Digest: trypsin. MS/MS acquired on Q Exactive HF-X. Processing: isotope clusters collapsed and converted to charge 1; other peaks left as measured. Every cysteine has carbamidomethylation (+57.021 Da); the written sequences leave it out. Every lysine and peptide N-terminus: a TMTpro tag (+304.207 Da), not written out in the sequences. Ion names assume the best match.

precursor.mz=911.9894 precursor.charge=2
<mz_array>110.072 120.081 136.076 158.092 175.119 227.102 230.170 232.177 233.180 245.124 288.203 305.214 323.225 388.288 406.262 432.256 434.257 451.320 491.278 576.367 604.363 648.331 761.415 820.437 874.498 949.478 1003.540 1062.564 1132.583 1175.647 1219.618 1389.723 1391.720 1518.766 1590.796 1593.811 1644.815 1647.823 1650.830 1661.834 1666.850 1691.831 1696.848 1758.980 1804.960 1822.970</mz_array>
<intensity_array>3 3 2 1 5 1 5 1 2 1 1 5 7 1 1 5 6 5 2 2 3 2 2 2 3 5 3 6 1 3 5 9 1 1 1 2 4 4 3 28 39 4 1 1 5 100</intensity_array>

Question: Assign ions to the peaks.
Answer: 175.12 [y1], 432.26 [y4], 648.33 [y6], 761.42 [y7], 874.50 [y8], 1003.54 [y9], 1132.58 [y10], 1219.62 [y11], 1389.72 [y13], 434.26 [b1], 491.28 [b2], 604.36 [b3], 820.44 [b5], 949.48 [b6], 1062.56 [b7], 1175.65 [b8], 1391.72 [b10], 158.09 [y1-NH3], 245.12 [y2-NH3], 406.26 [a1], 576.37 [a3], 1822.97 [parent], 305.21 [cleaved tag]

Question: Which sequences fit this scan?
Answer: EGISEELLSEAVSR, probability 99%

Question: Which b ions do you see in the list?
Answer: b1, b2, b3, b5, b6, b7, b8 and b10.

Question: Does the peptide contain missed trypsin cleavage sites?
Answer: None.